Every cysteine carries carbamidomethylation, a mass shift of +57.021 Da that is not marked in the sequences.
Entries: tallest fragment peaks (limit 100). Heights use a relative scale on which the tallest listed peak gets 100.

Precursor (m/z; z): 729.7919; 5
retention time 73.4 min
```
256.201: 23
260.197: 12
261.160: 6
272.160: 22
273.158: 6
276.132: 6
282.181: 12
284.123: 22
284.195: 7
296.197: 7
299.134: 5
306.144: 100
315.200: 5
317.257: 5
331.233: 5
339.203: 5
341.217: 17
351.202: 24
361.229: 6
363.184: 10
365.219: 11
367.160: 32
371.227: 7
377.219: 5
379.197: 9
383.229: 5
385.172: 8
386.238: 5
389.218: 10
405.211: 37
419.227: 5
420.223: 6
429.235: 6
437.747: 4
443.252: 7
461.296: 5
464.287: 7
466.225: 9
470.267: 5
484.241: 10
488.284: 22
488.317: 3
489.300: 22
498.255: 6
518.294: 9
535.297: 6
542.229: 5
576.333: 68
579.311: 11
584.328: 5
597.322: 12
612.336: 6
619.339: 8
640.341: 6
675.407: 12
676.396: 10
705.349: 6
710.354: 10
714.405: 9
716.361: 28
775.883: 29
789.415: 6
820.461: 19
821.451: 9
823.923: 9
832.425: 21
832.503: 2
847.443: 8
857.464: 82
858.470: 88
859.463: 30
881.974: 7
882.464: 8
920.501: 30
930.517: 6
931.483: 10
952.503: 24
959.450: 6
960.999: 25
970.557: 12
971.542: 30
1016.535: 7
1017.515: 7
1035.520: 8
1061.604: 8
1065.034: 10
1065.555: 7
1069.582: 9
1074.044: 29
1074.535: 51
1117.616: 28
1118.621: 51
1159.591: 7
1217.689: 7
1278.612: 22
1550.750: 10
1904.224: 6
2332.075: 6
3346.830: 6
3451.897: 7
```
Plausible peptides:
1. SFAVLTLDPALTVAVPEGTVISGKNEDGSTVSGTALK | confident
Modifications: none; Formula: C160H266N40O56; Monoisotopic mass: 3643.9196 Da; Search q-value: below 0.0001; Species: Phaeodactylum tricornutum; Observed mass: 3643.923 Da; Stretches of unproven order: S1-A3, L7-D8, P9-V15, P16-E17, G18-V20, S22-K24, N25-E26, G28-T30, G33-T34, L36-K37
Labelled peaks:
- 306.144: b3
- 576.333: y6
- 405.211: b4
- 920.501: y10
- 775.883: y16 2+
- 1074.044: y22 2+
- 716.361: y22 3+
- 960.999: y20 2+
- 272.160: int. TVA
- 284.123: int. DPA
- 1278.612: y13
- 489.300: y5
- 832.425: y17 2+
- 597.322: int. PEGTVI
- 282.181: int. PAL
- 675.407: y7
- 260.197: y2
- 484.241: int. PEGTV
- 1550.750: y16
- 1065.034: y22-H2O 2+
- 714.405: b7-H2O
- 823.923: y17-NH3 2+
- 518.294: b5
- 1035.520: y11
- 619.339: b6
- 847.443: b8
- 385.172: int. PEGT
- 371.227: int. TVAV
- 284.195: int. AVL
- 1017.515: y11-H2O
- 383.229: int. PALT
- 377.219: a4
- 331.233: y3
- 386.238: int. ISGK

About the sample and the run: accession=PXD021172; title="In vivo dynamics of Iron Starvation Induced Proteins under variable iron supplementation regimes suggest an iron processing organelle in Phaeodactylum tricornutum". Species: Phaeodactylum tricornutum. Recorded for this sample: material: cells. Enzyme: trypsin. Mass spectrometer used: Q Exactive Plus.